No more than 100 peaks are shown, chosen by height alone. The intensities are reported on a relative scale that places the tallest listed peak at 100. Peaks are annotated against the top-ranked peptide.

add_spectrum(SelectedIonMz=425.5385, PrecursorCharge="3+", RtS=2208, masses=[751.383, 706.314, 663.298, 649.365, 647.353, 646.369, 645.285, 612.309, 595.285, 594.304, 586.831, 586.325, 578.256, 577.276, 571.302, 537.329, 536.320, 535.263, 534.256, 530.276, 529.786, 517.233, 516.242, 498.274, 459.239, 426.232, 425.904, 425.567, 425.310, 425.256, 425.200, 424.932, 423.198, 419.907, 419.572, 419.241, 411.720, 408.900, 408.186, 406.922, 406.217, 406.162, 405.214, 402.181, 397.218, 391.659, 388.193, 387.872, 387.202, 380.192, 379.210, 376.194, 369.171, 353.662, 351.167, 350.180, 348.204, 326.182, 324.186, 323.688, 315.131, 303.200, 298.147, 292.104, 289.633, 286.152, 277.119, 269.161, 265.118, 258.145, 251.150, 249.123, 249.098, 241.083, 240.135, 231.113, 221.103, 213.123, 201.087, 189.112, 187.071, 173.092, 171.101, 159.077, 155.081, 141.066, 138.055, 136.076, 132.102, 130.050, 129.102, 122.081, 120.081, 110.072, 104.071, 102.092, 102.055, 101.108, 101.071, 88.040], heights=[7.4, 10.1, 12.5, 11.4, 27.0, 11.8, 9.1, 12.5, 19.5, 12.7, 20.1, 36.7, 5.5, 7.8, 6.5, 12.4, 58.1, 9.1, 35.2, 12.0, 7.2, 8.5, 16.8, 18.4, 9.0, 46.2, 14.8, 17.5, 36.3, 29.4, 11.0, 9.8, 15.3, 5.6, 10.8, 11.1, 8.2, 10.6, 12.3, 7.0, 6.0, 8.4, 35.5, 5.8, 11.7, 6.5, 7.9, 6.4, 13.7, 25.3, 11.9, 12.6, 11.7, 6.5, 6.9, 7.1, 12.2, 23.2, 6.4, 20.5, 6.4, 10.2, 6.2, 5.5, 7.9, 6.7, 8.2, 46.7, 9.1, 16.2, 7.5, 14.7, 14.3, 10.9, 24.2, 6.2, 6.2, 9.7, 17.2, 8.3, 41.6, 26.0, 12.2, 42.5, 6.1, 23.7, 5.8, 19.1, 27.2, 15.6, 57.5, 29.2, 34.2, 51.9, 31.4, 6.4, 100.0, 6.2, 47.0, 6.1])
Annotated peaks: 102.055 immonium E | 110.072 immonium H | 101.071 immonium Q | 269.161 y2 | 405.214 b3 | 534.256 b4 | 120.081 immonium F | 132.102 y1 | 380.192 y3-NH3 | 240.135 b2-H2O | 595.285 y5-NH3 | 498.274 y4 | 516.242 b4-H2O | 258.145 b2 | 387.202 b3-H2O | 594.304 y5-H2O | 612.309 y5 | 663.298 b5 | 379.210 y3-H2O | 397.218 y3 | 645.285 b5-H2O | 535.263 b4 M+1 | 517.233 b4-NH3 | 406.162 internal EFE | 251.150 y2-H2O | 101.108 a1 | 298.147 y5-NH3++ | 406.217 b3 M+1
Putative IDs:
  KEFEENTQHL [firm]
Modified residues: none | Formula: C55H83N15O20 | Calculated monoisotopic mass: 1273.5939 Da | Error: -0.2 ppm | Share of listed intensity explained: 37% | Bonds covered: 8 of 9 | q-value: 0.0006 | Protein: Transmembrane protein 131-like (TMEM131L, A2VDJ0)

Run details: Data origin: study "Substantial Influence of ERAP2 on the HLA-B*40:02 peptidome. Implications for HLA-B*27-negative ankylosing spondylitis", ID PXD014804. The sample was prepared from Homo sapiens. The sample: strain: HMy2.C1R transfected with HLA-B*40:02; material: B lymphoblastoid cells; extract: HLA class I-bound peptides (W6/32 immunoaffinity, acid elution). No protease was used to prepare these peptides. Precursors were fragmented using HCD; instrument: Q Exactive.